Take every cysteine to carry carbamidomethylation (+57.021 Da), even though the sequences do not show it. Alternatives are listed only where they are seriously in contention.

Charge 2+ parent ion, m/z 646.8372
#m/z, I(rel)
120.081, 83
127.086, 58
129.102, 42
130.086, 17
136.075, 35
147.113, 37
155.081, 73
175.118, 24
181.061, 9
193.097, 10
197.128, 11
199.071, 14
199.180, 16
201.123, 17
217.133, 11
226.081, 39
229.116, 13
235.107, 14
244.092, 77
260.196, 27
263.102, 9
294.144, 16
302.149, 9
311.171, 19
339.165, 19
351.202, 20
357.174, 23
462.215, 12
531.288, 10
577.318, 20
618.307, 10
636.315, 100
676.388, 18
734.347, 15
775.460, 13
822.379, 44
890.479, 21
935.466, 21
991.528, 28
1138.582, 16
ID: GPFTDVVTTN(+0.98)LK
P(correct): 95%
Close rivals: none close
Mods: deamidation on N10
Error: -4.7 ppm
Observed mass: 1291.660 Da
Assigned peaks:
F immonium: 120.081
b2: 155.081
a2: 127.086
y1-H2O: 129.102
y1: 147.113
y9: 991.528
y2: 260.196
y8: 890.479
y5: 577.318
y6: 676.388
y1-NH3: 130.086
y7: 775.460
b3: 302.149

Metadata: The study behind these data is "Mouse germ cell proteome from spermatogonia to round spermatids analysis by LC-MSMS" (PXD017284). Sampled organism(s): Mus musculus. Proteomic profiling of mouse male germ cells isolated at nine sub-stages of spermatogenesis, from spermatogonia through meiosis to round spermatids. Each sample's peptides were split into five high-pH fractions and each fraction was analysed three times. Experimental condition: material: male germ cells; time: round spermatids; fraction: fraction 1. Protease for the digest: trypsin. Spectra were acquired by HCD fragmentation; the instrument was Q Exactive HF.